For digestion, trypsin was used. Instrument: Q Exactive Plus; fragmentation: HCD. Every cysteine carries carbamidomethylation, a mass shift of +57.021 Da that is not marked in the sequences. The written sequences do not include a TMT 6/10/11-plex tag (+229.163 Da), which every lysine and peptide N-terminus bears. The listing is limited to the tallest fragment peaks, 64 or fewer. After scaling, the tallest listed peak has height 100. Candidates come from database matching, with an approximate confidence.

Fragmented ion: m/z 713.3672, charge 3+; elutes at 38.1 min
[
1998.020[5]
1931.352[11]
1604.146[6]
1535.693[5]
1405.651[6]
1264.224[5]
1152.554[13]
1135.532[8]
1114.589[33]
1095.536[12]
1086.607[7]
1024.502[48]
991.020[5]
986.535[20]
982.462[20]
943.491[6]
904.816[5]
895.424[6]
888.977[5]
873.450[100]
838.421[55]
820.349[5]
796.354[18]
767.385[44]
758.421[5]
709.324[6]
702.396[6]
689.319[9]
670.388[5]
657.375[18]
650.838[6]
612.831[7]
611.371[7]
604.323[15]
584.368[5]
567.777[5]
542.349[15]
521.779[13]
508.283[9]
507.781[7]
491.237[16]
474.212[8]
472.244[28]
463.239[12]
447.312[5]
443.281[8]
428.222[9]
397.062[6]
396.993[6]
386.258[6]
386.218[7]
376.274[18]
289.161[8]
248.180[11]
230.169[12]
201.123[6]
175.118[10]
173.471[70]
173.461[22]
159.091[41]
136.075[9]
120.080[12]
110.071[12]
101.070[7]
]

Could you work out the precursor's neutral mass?
The neutral mass is 2137.080 Da, from (m/z − 1.00728) × 3.

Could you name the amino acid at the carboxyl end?
It is arginine (R).

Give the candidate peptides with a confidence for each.
VNVDTDLQWAYLCGVR (almost certain, 99%)

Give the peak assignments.
873.450 b6+ | 838.421 y7+ | 1024.502 y8+ | 767.385 y6+ | 159.091 immonium W | 1114.589 b8+ | 986.535 b7+ | 657.375 b4+ | 491.237 y4+ | 542.349 b3+ | 604.323 y5+ | 1152.554 y9+ | 230.169 tag ion | 175.118 y1+ | 136.075 immonium Y | 443.281 b2+ | 474.212 y4-NH3+ | 1135.532 y9-NH3+ | 101.070 immonium Q | 758.421 b5+

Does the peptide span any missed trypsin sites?
No missed cleavages.

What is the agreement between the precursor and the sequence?
Referenced to the computed m/z of 713.3682, the error is -1.5 ppm.

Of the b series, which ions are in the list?
b2, b3, b4, b5, b6, b7 and b8.